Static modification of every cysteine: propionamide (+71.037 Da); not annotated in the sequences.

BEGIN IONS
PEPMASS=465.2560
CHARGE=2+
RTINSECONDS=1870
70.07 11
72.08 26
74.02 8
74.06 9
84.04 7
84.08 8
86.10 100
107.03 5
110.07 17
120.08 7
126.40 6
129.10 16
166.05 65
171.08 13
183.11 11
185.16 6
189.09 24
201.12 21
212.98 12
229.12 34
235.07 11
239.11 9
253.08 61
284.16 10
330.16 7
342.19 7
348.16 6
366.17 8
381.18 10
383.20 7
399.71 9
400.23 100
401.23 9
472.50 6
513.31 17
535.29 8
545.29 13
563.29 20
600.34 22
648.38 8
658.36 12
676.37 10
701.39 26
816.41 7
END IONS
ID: LDTSLPAGR, probability 0.99
Theoretical neutral mass: 928.4978 Da
Intensity explained: 51%
Backbone bonds with an ion: 5 of 8
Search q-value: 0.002
Fragment ions:
immonium L/I 86.10
y4 400.23
b2 229.12
y7 701.39
internal TS 189.09
y6 600.34
a2 201.12
y5 513.31
internal TS-H2O 171.08
immonium P 70.07
y8-H2O²⁺ 399.71
immonium T 74.06
y7-H2O²⁺ 342.19
y8 816.41
y4-NH3 383.20
b3 330.16

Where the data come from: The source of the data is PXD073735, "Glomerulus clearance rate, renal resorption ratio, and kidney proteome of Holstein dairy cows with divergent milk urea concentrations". Material from Bos taurus was analysed. Sample details: strain: German Holstein; material: kidney cortex and medulla; medium: total mixed ration, 15% crude protein. Protease: trypsin. For these measurements the instrument was Q Exactive HF.